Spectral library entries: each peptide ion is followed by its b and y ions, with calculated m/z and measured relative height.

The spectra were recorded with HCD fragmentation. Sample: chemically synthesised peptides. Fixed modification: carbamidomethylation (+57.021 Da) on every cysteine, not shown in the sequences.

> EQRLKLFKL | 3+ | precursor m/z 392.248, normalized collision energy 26
132.1019 53 y_1+
260.1969 22 y_2+
260.6783 3 y_4++
384.7400 6 b_6++
407.2653 18 y_3+
414.2096 8 b_3+
458.2742 10 b_7++
459.3184 5 y_7++
520.3494 16 y_4+
522.3217 100 b_8++
527.2936 7 b_4+
648.4443 5 y_5+
655.3886 14 b_5+
768.4727 10 b_6+
915.5411 18 b_7+

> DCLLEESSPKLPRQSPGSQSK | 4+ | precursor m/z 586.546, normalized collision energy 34
147.1128 100 y_1+
234.1448 18 y_2+
276.0649 94 b_2+
389.1489 27 b_3+
470.6002 19 y_13+++
506.2569 9 y_5+
536.2807 25 y_10++
571.6357 24 y_16+++
592.8228 20 y_11++
603.3097 21 y_6+
613.3086 11 b_16+++
614.6499 39 y_17+++
652.3446 86 y_18+++
656.8702 10 y_12++
690.0393 23 y_19+++
705.3966 87 y_13++
748.9126 33 y_14++
792.4286 63 y_15++
856.9500 59 y_16++
921.4713 57 y_17++
1071.5542 17 y_10+

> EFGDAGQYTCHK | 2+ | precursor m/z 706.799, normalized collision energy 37
147.1128 24 y_1+
277.1183 15 b_2+
284.1717 100 y_2+
444.2024 78 y_3+
447.2003 12 y_7++
449.1667 5 b_4+
482.7189 8 y_8++
540.2324 3 y_9++
545.2501 78 y_4+
568.7431 7 y_10++
708.3134 90 y_5+
893.3934 90 y_7+
964.4305 53 y_8+
1079.4575 16 y_9+
1136.4789 40 y_10+

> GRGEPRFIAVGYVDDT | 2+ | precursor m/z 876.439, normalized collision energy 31
120.0655 2 y_1+
214.1299 7 b_2+
235.0925 4 y_2+
271.1513 3 b_3+
350.1194 2 y_3+
400.1939 52 b_4+
449.1878 2 y_4+
457.2538 3 b_8++
492.7723 2 b_9++
542.3065 5 b_10++
570.8173 3 b_11++
652.3489 10 b_12++
653.3478 4 b_6+
701.8831 7 b_13++
759.3966 77 b_14++
816.9101 100 b_15++
1352.6844 19 y_12+
1538.7485 4 y_14+

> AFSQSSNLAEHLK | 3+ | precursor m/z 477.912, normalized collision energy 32
147.1128 22 y_1+
199.1315 2 y_3++
219.1128 69 b_2+
260.1969 27 y_2+
263.6528 1 y_4++
299.1714 8 y_5++
306.1448 7 b_3+
355.7134 6 y_6++
397.2558 51 y_3+
412.7349 5 y_7++
434.2034 3 b_4+
456.2509 5 y_8++
499.7669 17 y_9++
521.2354 3 b_5+
526.2984 45 y_4+
563.7962 5 y_10++
597.3355 100 y_5+
607.3122 30 y_11++
680.8464 3 y_12++
710.4196 28 y_6+
722.3104 4 b_7+
824.4625 21 y_7+
835.3945 2 b_8+
911.4945 25 y_8+
998.5266 73 y_9+
1126.5851 1 y_10+
1213.6172 1 y_11+

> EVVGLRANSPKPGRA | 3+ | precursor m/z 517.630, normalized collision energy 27
229.1183 23 b_2+
313.1927 8 y_6++
328.1867 1 b_3+
356.7086 4 y_7++
400.2303 25 y_4+
449.2487 2 y_9++
527.2993 4 y_10++
528.3253 2 y_5+
583.8412 4 y_11++
612.3520 47 y_12++
625.3780 5 y_6+
653.3673 6 b_13++
661.8862 100 y_13++
711.4204 4 y_14++
926.5054 6 b_9+